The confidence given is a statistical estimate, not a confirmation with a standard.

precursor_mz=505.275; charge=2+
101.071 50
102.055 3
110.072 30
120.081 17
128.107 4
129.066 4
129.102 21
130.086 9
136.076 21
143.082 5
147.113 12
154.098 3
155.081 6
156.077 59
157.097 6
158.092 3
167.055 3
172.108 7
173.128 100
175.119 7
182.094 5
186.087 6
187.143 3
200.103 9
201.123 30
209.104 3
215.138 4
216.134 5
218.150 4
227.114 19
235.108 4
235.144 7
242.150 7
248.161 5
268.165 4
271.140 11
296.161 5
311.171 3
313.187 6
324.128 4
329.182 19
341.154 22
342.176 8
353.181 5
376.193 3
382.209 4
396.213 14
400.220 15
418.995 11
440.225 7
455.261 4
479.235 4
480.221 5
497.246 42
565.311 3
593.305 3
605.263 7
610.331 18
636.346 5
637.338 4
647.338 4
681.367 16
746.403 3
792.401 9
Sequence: SLQAIGVNAH (confidence 99%)
Chemical formula: C43H72N14O14
Calculated mass: 1008.5352 Da
Bonds covered: 8 of 9
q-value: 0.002
Termini: one end was not made by the enzyme
Order taken from the database: S1-L2
What each peak is:
156.077	y1
227.114	y2
341.154	y3
440.225	y4
497.246	y5
610.331	y6
681.367	y7
201.123	b2
329.182	b3
400.220	b4
209.104	y2-H2O
324.128	y3-NH3
480.221	y5-NH3
593.305	y6-NH3
792.401	y8-NH3
311.171	b3-H2O
382.209	b4-H2O
173.128	a2
129.102	internal-GV-CO
157.097	internal-GV
158.092	internal-NA-CO
172.108	internal-QA-CO
186.087	internal-NA
200.103	internal-QA
242.150	internal-LQ
271.140	internal-GVN
313.187	internal-LQA
342.176	internal-GVNA
101.071	imm Q
110.072	imm H

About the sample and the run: Biological source: Drosophila melanogaster. Protein digestion was performed with trypsin. Mass spectrometer: Q Exactive. Fragmentation method: HCD.